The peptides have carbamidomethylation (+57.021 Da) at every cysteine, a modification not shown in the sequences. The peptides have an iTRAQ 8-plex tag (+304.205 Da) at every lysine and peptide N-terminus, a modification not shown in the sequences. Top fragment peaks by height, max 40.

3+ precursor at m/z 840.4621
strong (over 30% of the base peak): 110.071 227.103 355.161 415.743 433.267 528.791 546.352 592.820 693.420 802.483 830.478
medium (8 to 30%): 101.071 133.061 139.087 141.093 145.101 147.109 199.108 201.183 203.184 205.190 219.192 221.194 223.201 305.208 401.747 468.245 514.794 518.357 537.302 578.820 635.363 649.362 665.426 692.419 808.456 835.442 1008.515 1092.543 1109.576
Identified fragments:
ion	m/z
y1	133.061
y7	1008.515
y8	1109.576
b1	433.267
b2	546.352
b3	693.420
b4	830.478
b4^2	415.743
b6^2	528.791
b7^2	592.820
b8^2	649.362
y8-NH3	1092.543
a2	518.357
a3	665.426
a4	802.483
int. PE-CO	199.108
int. PE	227.103
int. PEQ	355.161
int. PEQL	468.245
imm Q	101.071
imm H	110.071
Best match: QLFHPEQLITGKEDAAN
Certainty: 99%
Modified residues: only the fixed ones | Formula: C98[13C]14H179N29[15N]2O34 | Explained intensity: 74% | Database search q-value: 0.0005 | Measured neutral mass: 2518.364 Da | Termini: one end was not made by the enzyme

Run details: The material is from Capra hircus. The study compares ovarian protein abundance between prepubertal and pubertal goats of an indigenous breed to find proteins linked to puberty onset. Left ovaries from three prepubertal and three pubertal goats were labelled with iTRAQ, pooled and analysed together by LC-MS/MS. Conditions of this sample: strain: Anhui white goat; material: ovary; itraq mix: prepubertal and pubertal ovaries. Protease used: trypsin. Spectra from Q Exactive HF.